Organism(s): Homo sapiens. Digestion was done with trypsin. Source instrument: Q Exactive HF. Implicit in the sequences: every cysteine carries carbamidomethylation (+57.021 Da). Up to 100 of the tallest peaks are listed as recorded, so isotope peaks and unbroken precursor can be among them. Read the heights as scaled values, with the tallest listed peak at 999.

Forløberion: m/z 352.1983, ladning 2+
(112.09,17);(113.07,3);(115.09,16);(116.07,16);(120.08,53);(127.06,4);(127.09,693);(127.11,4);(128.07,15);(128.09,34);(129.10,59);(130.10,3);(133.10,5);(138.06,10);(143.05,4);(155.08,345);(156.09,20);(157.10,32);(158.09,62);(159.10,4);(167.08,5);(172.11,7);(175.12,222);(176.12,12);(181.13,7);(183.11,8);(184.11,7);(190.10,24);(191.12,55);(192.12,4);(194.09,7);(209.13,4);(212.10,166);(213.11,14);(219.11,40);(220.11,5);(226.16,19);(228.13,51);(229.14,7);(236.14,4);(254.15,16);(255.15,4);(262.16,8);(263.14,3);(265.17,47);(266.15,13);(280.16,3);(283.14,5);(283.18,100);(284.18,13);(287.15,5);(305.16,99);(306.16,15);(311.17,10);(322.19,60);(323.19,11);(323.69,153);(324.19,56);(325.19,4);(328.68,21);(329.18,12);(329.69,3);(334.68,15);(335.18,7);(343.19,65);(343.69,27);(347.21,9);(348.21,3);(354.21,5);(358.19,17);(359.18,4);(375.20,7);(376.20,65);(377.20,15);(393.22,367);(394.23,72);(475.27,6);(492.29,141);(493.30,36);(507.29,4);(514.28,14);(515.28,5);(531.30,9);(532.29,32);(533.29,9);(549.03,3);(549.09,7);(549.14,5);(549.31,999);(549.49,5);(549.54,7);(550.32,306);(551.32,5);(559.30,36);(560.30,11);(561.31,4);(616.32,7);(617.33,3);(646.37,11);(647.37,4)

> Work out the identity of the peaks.
112.09 immonium R-NH3; 120.08 immonium F; 129.10 a2; 157.10 b2; 158.09 y1-NH3; 159.10 y1-NH3 iso1; 175.12 y1; 176.12 y1 iso1; 254.15 int. VGP; 283.18 a4; 284.18 a4 iso1; 305.16 y2-NH3; 306.16 y2-NH3 iso1; 311.17 b4; 322.19 y2; 323.19 y2 iso1; 323.69 y6(2+); 324.19 y6(2+) iso1; 325.19 int. VGPA; 343.19 precursor-H2O(2+); 343.69 precursor-H2O(2+) iso1; 376.20 y3-NH3; 377.20 y3-NH3 iso1; 393.22 y3; 394.23 y3 iso1; 646.37 y6; 647.37 y6 iso1

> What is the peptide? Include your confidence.
GVGPAFR, 95%

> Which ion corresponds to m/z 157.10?
m/z 157.10 is b2: the first 2 residues (GV), charge 1+.

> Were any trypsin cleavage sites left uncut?
None were missed.

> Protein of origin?
Putative peptidyl-tRNA hydrolase PTRHD1 (PTRHD1, Q6GMV3), residues 4 to 10.